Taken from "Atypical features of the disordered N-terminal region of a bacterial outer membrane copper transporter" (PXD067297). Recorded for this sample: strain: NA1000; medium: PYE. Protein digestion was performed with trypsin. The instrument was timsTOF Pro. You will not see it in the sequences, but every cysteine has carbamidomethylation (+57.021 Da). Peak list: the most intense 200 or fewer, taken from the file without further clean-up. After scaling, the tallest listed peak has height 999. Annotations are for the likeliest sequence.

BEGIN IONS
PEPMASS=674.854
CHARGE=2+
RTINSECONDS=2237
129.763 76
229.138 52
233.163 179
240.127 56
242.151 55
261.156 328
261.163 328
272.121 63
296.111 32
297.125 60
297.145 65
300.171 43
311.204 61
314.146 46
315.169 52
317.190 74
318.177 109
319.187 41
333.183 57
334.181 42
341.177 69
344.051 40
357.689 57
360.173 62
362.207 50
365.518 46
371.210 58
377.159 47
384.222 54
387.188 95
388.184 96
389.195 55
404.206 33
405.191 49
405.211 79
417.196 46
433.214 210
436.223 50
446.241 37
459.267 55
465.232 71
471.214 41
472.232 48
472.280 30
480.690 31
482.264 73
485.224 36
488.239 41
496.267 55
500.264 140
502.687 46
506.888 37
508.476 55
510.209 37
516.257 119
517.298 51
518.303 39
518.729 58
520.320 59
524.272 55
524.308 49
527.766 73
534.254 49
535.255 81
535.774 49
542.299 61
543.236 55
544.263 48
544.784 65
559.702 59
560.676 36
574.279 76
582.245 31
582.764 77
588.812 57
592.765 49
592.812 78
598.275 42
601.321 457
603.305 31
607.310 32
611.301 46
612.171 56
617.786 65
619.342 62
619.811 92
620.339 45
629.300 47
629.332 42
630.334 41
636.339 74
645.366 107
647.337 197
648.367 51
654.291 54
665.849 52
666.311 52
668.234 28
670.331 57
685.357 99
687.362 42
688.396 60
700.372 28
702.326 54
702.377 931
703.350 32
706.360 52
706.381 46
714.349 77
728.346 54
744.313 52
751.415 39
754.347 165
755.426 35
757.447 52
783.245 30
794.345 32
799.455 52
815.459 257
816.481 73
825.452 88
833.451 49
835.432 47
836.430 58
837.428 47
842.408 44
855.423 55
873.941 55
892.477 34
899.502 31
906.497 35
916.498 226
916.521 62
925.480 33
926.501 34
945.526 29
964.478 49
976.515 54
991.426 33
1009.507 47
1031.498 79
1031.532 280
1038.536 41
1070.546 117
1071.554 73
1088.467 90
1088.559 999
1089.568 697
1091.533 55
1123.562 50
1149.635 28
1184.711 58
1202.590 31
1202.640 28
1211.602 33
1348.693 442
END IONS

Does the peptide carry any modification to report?
None to report.

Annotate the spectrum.
y3 +GEK 333.18, y4 +A 404.21, y5 +I 517.30, y6 +Q 645.37, y7 +G 702.38, y8 +I 815.46, y9 +T 916.52, y10 +D 1031.53, y11 +G 1088.56, y11++ 544.78, y12++ +L 601.32, b2 +FL 261.16, b3 +G 318.18, b4 +D 433.21, b5 +T 534.25, b6 +I 647.34, b12 1202.59, y3-H2O 315.17, y4-NH3 387.19, y5-NH3 500.26, y7-NH3 685.36, y11-H2O 1070.55, y11-H2O++ 535.77, y12-NH3++ 592.81, b3-H2O 300.17, b6-H2O 629.33, a2 233.16, a4 405.21, a6 619.34, prec-H2O++ 665.85, QI internal 242.15, a6 iso1 620.34, y11-H2O iso1 1071.55, y11 iso1 1089.57

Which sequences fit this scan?
FLGDTIGQIAGEK 99%

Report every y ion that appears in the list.
y3, y4, y5, y6, y7, y8, y9, y10, y11 and y12.